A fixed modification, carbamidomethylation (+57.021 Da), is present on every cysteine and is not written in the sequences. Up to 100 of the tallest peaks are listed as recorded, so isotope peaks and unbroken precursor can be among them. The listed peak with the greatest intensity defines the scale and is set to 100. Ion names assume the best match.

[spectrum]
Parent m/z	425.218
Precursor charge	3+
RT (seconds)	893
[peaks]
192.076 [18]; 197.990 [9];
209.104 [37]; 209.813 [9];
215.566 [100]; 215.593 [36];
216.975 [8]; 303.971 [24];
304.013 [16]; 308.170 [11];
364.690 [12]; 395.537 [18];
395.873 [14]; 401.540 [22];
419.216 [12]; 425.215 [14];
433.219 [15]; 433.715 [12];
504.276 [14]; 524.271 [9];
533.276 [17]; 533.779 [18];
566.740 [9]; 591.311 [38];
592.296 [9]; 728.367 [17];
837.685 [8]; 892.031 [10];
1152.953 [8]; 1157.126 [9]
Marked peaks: 504.276 [y4+]; 591.311 [y5+]; 728.367 [y6+]; 364.690 [y6++]; 433.219 [y7++]; 533.276 [y9++]; 401.540 [y10+++]; 209.104 [b2+]; 308.170 [b3+]; 524.271 [y9-H2O++]; 419.216 [precursor-H2O+++]; 425.215 [int. HSIS]; 533.779 [y9++ M+1]
Candidate sequences:
1. AHVTHHSISER [very strong]
Modifications: none
Chemical formula: C53H84N20O17
Matched intensity: 43%
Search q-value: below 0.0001
Observed mass: 1272.632 Da
Stretches of unproven order: I8-R11

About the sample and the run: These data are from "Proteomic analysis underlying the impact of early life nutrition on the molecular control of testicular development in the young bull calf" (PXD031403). The sample comes from Bos taurus. Conditions of this sample: material: testes parenchyma. The proteins underwent trypsin digestion. MS/MS on Q Exactive, fragmentation by HCD.